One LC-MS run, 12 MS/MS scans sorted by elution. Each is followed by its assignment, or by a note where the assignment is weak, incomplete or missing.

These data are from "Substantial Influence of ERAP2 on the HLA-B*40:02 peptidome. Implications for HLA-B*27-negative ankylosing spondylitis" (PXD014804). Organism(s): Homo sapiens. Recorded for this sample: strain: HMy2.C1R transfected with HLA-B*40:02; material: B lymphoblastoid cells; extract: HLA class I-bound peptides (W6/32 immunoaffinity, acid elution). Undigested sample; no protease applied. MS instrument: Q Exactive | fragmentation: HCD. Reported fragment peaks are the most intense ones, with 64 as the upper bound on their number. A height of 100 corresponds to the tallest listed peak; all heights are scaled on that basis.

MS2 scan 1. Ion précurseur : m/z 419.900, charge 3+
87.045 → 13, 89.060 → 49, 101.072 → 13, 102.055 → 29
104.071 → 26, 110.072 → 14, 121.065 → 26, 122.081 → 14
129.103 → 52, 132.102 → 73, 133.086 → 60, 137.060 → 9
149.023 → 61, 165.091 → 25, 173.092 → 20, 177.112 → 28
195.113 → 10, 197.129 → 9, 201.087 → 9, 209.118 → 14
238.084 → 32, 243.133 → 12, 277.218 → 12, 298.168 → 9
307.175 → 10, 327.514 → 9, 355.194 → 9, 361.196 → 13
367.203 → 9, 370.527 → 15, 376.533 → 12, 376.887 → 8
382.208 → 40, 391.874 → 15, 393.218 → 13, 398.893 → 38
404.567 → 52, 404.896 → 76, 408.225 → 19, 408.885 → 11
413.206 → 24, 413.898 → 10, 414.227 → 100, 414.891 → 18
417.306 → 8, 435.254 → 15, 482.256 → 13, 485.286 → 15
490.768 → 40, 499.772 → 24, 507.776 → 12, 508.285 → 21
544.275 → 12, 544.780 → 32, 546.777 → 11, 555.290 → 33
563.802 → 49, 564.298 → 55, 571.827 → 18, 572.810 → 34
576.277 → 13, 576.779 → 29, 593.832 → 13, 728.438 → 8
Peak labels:
101.07	Q immonium
102.06	E immonium
132.10	y1
173.09	a2
201.09	b2
243.13	y2-NH3
298.17	b5-H2O^2
307.18	b5^2
413.90	p-H2O^3
414.23	p-NH3^3
435.25	b7^2
485.29	b4
490.77	b8-H2O^2
499.77	b8^2
555.29	b9-NH3^2
563.80	b9^2
593.83	y9^2
Ranked matches:
* AERKQQKEQL | 99%
Share of listed intensity explained: 30%; Bonds covered: 7 of 9

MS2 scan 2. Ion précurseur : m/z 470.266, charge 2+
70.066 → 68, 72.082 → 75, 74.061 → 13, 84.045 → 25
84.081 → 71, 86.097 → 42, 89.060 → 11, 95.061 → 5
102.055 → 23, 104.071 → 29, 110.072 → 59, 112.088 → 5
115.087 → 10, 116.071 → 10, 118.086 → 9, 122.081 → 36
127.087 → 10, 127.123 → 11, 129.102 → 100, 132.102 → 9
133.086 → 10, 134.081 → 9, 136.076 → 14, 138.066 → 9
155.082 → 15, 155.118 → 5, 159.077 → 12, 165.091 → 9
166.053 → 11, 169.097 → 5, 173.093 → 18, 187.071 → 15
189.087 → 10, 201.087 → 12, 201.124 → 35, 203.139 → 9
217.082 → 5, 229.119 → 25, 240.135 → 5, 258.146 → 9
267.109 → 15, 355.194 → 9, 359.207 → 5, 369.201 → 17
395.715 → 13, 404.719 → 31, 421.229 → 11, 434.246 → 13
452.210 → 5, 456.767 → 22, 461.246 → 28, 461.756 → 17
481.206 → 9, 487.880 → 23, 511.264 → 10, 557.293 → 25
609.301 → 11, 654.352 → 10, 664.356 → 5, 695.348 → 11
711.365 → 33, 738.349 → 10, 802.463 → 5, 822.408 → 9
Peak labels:
72.08	V immonium
84.05	E-H2O immonium
84.08	K-NH3 immonium
86.10	L/I immonium
102.06	E immonium
110.07	H immonium
132.10	y1
203.14	y2
267.11	b2
369.20	b6^2
395.72	b7-H2O^2
404.72	b7^2
461.76	p-NH3^2
481.21	b4
609.30	b5
802.46	y7
Ranked matches:
* HEDVKKAL | 98%
Share of listed intensity explained: 36%; Bonds covered: 6 of 7

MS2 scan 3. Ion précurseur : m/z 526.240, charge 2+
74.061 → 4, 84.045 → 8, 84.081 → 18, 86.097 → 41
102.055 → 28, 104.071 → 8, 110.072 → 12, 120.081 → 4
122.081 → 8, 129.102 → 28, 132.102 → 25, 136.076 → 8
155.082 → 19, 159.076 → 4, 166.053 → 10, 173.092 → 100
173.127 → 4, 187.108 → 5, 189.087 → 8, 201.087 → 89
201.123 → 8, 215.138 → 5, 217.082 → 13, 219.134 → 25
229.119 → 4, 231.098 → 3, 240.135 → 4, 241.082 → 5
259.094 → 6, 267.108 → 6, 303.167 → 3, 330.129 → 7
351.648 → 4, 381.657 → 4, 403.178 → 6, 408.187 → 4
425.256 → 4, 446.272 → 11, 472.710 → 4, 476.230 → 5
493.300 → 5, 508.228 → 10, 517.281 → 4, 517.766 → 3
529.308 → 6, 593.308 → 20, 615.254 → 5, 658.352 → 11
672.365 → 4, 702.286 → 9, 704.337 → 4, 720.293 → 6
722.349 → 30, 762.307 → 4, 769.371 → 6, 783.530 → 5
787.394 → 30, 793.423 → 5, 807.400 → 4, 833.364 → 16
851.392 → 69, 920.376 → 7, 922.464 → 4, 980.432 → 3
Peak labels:
84.05	E-H2O immonium
86.10	L/I immonium
102.06	E immonium
132.10	y1
159.08	int AS
173.09	a2
201.09	b2
201.12	y2-H2O
219.13	y2
231.10	int EE-CO
241.08	int EE-H2O
259.09	int EE
330.13	b3
381.66	b6^2
446.27	y4
529.31	y5-CH4SO
593.31	y5
658.35	y6-CH4SO
704.34	y6-H2O
722.35	y6
762.31	b6
787.39	y7-CH4SO
851.39	y7
920.38	b8
980.43	y8
Ranked matches:
* AEEEM(+15.99)RASL | 99%
Share of listed intensity explained: 66%; Bonds covered: 8 of 8

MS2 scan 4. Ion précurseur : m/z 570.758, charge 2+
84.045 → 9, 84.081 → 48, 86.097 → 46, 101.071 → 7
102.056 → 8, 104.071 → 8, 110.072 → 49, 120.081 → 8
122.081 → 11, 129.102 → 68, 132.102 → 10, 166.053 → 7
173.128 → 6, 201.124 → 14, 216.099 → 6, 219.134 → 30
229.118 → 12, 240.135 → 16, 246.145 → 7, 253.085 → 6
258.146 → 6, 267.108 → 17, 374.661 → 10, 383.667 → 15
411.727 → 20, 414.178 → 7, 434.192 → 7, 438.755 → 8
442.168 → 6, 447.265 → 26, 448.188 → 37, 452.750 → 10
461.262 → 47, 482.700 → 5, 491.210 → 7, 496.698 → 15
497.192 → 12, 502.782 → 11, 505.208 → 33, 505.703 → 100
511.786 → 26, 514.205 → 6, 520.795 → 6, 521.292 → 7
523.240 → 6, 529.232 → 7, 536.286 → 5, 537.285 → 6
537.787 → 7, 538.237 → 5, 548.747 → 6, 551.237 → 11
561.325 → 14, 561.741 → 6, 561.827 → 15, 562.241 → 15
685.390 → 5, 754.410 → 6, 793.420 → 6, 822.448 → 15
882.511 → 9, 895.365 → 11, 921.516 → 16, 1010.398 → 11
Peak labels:
84.05	E-H2O immonium
86.10	L/I immonium
101.07	Q immonium
102.06	E immonium
110.07	H immonium
120.08	F immonium
132.10	y1
229.12	y2-NH3
246.15	y2
267.11	b2
374.66	b6-H2O^2
383.67	b6^2
414.18	b3
448.19	b7^2
496.70	b8-NH3^2
505.21	b8^2
523.24	a4
551.24	b4
562.24	p-NH3^2
895.37	b7
Ranked matches:
* HEFHSQENL | 99%
Share of listed intensity explained: 33%; Bonds covered: 6 of 8
Probably co-isolated: KEKGLEHVTV [z=2] - y2 219.13, b2 258.15, b6 685.39, y7 754.41, b7 822.45, b8 921.52

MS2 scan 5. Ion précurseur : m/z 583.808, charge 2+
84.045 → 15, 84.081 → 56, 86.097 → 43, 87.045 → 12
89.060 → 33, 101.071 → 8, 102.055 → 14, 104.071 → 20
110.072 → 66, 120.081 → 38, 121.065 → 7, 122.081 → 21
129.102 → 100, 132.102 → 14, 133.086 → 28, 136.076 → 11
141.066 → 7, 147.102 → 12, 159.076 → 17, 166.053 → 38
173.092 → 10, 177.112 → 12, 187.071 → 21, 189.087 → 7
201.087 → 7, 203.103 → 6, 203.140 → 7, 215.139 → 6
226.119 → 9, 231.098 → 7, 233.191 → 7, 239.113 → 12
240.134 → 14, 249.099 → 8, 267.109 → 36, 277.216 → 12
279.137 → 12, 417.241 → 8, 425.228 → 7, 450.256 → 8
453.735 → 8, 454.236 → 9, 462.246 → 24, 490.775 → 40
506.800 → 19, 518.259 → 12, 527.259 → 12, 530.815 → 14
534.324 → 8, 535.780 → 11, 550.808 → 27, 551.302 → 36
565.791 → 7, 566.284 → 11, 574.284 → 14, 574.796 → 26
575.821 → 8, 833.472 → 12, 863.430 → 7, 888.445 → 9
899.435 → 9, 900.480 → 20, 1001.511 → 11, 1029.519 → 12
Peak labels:
84.05	E-H2O immonium
84.08	K-NH3 immonium
86.10	L/I immonium
102.06	E immonium
120.08	F immonium
132.10	y1
159.08	a2
187.07	b2
203.14	y2
417.24	y8^2
490.78	y9^2
518.26	b10^2
574.80	p-H2O^2
833.47	y8
863.43	b8
Ranked matches:
* GEFGSEKKTAL | 95%
Share of listed intensity explained: 29%; Bonds covered: 5 of 10

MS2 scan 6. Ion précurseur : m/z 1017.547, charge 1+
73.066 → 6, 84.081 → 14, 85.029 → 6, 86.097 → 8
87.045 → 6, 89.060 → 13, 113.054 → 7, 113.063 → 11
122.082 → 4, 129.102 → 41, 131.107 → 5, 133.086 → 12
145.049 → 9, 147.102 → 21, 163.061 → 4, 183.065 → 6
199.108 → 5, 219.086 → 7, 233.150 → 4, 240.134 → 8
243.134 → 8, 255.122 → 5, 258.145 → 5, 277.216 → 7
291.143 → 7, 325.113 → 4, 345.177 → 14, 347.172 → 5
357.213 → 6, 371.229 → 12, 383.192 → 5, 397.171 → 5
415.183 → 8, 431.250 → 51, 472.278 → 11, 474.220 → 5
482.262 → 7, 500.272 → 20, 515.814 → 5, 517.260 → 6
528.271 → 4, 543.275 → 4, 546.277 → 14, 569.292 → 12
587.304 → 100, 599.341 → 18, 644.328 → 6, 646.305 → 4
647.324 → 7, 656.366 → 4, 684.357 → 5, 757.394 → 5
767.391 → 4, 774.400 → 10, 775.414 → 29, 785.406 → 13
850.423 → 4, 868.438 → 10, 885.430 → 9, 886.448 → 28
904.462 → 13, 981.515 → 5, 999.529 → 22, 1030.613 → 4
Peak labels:
84.08	K-NH3 immonium
86.10	L/I immonium
199.11	int PT
233.15	y2
240.13	int EK-H2O
243.13	b2
258.15	int EK
345.18	int KTD
371.23	b3
415.18	int TDPT
431.25	y4
472.28	b4
474.22	int EKTD
528.27	y5-H2O
546.28	y5
569.29	b5-H2O
587.30	b5
647.32	y6
656.37	a6
684.36	b6
767.39	b7-H2O
775.41	y7
785.41	b7
868.44	b8-H2O
886.45	b8
904.46	y8
999.53	p-H2O
Ranked matches:
* IEKTDPTTL | 99%
Share of listed intensity explained: 57%; Bonds covered: 8 of 8

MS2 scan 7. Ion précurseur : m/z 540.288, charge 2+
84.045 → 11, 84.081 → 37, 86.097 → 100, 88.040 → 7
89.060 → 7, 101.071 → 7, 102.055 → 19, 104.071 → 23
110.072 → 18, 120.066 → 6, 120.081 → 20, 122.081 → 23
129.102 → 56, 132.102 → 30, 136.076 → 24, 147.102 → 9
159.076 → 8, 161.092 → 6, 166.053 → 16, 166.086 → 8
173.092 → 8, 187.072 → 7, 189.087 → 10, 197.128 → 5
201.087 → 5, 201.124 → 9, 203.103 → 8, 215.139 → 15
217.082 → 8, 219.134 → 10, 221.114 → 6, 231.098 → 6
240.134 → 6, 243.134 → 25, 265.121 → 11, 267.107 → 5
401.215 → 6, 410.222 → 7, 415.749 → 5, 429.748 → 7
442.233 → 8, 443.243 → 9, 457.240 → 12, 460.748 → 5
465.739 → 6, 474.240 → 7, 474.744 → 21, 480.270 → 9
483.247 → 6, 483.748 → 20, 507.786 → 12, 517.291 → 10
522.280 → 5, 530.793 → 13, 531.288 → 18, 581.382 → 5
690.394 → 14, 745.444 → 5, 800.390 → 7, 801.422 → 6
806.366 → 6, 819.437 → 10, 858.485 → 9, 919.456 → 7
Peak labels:
84.05	E-H2O immonium
84.08	K-NH3 immonium
86.10	L/I immonium
102.06	E immonium
132.10	y1
136.08	Y immonium
243.13	y2-H2O
265.12	a2
401.22	b6-H2O^2
410.22	b6^2
465.74	b7-H2O^2
474.74	b7^2
531.29	p-H2O^2
690.39	b5
801.42	b6-H2O
819.44	b6
Ranked matches:
* YERLKEEL | 50%

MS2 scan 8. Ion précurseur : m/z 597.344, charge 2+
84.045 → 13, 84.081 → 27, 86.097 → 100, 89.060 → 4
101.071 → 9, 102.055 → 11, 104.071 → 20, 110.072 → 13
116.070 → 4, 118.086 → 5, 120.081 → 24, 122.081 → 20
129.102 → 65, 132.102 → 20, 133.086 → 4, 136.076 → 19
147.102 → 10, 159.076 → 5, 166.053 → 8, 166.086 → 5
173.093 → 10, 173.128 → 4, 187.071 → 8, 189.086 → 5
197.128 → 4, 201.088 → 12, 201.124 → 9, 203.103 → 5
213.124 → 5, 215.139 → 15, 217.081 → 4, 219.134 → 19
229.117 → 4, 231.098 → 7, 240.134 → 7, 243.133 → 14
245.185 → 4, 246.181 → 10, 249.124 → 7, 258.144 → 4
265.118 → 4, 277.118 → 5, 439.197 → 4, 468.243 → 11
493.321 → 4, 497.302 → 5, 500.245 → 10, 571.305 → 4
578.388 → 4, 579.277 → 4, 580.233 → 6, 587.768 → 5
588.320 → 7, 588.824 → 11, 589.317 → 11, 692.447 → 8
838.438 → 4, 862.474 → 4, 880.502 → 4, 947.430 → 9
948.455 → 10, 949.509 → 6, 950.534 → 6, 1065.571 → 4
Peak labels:
84.05	E-H2O immonium
84.08	K-NH3 immonium
86.10	L/I immonium
102.06	E immonium
132.10	y1
136.08	Y immonium
173.09	a2
201.09	b2
201.12	y2-H2O
219.13	y2
497.30	y8^2
571.31	b5
588.82	p-NH3^2
862.47	b7
880.50	y7
Ranked matches:
* AELKEKYISL | 80%

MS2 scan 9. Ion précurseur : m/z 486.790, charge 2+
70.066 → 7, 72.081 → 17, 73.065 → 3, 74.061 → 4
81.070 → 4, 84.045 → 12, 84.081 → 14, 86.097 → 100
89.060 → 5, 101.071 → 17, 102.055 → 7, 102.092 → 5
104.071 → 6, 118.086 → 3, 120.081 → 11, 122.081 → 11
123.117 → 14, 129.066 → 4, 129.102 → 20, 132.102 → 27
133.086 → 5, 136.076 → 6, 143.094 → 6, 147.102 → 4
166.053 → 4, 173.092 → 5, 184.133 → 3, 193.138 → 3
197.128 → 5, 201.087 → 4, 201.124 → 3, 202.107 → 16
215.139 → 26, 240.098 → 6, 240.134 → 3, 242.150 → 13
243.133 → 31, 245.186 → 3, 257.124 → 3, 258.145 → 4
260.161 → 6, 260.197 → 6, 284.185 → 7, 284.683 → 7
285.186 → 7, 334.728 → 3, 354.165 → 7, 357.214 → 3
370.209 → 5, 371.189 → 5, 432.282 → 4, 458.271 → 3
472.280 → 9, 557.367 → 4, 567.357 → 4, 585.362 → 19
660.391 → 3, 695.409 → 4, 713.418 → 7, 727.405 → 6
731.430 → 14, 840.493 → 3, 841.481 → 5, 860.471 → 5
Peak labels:
74.06	T immonium
84.05	E-H2O immonium
84.08	K-NH3 immonium
86.10	L/I immonium
101.07	Q immonium
102.06	E immonium
132.10	y1
240.13	b2-H2O
242.15	y2-H2O
243.13	y2-NH3
258.15	b2
260.16	y2
357.21	b6^2
370.21	y3-H2O
371.19	y3-NH3
472.28	b4
557.37	a5
567.36	b5-H2O
585.36	b5
695.41	b6-H2O
713.42	b6
841.48	b7
Ranked matches:
* KETLIQQL | 98%
Share of listed intensity explained: 51%; Bonds covered: 5 of 7

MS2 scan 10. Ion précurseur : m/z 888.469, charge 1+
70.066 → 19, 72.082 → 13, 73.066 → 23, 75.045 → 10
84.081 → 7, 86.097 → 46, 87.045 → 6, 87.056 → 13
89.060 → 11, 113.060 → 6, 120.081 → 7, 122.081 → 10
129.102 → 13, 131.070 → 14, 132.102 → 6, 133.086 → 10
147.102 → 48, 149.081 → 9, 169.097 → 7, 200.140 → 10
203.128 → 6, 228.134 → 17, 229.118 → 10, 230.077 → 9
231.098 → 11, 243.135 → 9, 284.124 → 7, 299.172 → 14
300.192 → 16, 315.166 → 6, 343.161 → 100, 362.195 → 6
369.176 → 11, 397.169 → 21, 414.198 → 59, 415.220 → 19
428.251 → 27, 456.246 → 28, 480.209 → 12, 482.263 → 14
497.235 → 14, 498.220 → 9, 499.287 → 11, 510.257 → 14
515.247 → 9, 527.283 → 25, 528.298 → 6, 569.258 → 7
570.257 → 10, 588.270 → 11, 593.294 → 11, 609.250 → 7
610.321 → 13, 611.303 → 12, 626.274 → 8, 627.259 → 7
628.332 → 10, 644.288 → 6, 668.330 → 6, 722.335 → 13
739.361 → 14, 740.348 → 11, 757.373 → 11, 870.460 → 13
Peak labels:
86.10	L/I immonium
87.06	N immonium
132.10	y1
229.12	b2
243.14	y2-H2O
299.17	int NLA
315.17	a3
343.16	b3
362.20	y3
414.20	int DNLA
415.22	y4-H2O
428.25	a4
456.25	b4
499.29	a5
510.26	b5-NH3
527.28	b5
528.30	y5-H2O
610.32	b6-H2O
611.30	b6-NH3
628.33	b6
739.36	b7-H2O
740.35	b7-NH3
757.37	b7
870.46	p-H2O
Ranked matches:
* IDNLATEL | 98%
Share of listed intensity explained: 51%; Bonds covered: 6 of 7

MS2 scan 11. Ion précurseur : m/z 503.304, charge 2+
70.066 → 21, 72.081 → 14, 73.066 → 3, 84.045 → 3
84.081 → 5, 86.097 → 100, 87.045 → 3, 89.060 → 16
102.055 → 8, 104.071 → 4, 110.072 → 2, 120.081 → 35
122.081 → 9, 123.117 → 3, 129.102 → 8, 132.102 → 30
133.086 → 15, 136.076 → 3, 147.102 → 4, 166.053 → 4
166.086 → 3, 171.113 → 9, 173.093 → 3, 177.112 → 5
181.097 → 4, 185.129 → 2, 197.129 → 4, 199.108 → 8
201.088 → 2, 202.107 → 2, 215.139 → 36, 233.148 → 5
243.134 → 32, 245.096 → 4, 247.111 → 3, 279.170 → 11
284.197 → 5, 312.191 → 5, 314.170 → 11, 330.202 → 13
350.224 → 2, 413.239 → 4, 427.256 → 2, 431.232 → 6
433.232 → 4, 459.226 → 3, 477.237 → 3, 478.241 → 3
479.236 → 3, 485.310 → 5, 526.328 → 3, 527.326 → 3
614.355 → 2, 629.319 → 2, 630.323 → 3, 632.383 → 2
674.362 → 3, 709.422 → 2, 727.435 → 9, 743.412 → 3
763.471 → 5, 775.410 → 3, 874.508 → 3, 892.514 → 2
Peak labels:
72.08	V immonium
84.05	E-H2O immonium
84.08	K-NH3 immonium
86.10	L/I immonium
102.06	E immonium
120.08	F immonium
132.10	y1
215.14	a2
243.13	b2
279.17	y2
614.36	b6
709.42	b7-H2O
727.44	b7
763.47	y7
874.51	b8
892.51	y8
Ranked matches:
* LEKVGSIFL | 99%
Share of listed intensity explained: 56%; Bonds covered: 5 of 8

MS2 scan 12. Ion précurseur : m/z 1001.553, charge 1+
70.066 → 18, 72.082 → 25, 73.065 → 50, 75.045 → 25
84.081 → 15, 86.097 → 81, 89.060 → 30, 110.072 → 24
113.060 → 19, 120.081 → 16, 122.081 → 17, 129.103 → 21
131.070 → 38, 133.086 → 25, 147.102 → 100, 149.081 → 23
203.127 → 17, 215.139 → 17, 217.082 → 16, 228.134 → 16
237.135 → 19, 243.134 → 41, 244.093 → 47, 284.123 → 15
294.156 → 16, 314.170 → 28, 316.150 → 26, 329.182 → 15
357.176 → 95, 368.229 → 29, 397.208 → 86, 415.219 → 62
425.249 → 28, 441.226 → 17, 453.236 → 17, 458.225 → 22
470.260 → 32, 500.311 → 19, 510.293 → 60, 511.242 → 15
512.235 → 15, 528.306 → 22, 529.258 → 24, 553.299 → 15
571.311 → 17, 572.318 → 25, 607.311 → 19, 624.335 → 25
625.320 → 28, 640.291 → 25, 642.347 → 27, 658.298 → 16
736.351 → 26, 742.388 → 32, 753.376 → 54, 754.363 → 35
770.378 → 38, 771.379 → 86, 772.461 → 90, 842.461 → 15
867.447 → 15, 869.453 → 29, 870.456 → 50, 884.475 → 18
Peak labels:
72.08	V immonium
86.10	L/I immonium
215.14	a2
243.13	b2
314.17	b3
329.18	int TIN
357.18	int INE
397.21	b4-H2O
415.22	b4
458.23	int TINE
470.26	int INEL
500.31	a5
510.29	b5-H2O
528.31	b5
624.34	b6-H2O
625.32	b6-NH3
642.35	b6
753.38	b7-H2O
754.36	b7-NH3
771.38	b7
867.45	b8-NH3
870.46	y8-H2O
884.48	b8
Ranked matches:
* LEATINELV | 95%
Share of listed intensity explained: 47%; Bonds covered: 7 of 8
Probably co-isolated: SEVIFGHVL [z=1] - b2 217.08, b3 316.15, y3 368.23, y4 425.25, y5 572.32, b7 770.38, b8 869.45